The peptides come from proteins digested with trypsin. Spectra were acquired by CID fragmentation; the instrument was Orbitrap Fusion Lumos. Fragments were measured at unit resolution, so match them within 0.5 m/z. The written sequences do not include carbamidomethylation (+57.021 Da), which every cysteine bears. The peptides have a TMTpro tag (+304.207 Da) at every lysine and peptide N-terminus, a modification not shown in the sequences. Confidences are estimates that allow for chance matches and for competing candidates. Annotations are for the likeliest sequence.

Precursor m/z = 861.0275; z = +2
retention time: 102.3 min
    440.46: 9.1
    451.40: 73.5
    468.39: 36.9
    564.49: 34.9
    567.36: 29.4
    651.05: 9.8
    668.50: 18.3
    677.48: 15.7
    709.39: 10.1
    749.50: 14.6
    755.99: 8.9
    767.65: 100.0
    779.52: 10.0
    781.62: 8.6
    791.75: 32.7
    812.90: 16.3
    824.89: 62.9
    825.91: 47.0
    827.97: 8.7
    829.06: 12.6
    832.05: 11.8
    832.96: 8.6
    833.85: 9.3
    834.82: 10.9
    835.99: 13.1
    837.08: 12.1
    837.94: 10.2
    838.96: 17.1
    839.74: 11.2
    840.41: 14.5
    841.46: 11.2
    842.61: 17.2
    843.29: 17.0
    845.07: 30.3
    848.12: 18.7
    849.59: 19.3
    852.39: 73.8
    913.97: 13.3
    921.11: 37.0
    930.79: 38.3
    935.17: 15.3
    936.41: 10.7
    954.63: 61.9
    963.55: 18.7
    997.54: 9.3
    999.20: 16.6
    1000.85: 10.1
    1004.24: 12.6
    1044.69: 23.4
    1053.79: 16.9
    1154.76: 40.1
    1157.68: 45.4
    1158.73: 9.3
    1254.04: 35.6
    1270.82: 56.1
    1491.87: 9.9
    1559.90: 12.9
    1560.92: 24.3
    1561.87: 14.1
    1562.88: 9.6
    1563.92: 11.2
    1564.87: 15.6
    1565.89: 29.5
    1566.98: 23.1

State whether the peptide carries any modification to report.
None to report.

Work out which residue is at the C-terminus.
Lysine (K).

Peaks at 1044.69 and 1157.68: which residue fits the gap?
A difference of 112.99 is observed; it matches leucine or isoleucine (L/I), residue mass 113.08.

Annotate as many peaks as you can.
451.40 = y1+ +K | 564.49 = y2+ +I | 677.48 = y3+ +L | 791.75 = y4+ +N | 954.63 = y5+ +Y | 1053.79 = y6+ +V | 1154.76 = y7+ +T | 1254.04 = y8+ +V | 468.39 = b1+ +Y | 567.36 = b2+ +V | 668.50 = b3+ +T | 767.65 = b4+ +V | 1044.69 = b6+ +YN | 1157.68 = b7+ +L | 1270.82 = b8+ +I | 749.50 = b4-H2O+ | 440.46 = a1+ | 852.39 = prec-H2O++ | 1158.73 = b7+ iso1

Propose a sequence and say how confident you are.
1. YVTVYNLIK (99%)

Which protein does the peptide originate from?
Ubiquitin carboxyl-terminal hydrolase 8 (USP8, P40818), residues 66 to 74.

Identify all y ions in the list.
y1, y2, y3, y4, y5, y6, y7 and y8.

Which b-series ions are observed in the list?
b1, b2, b3, b4, b6, b7 and b8.

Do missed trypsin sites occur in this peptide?
No site was missed.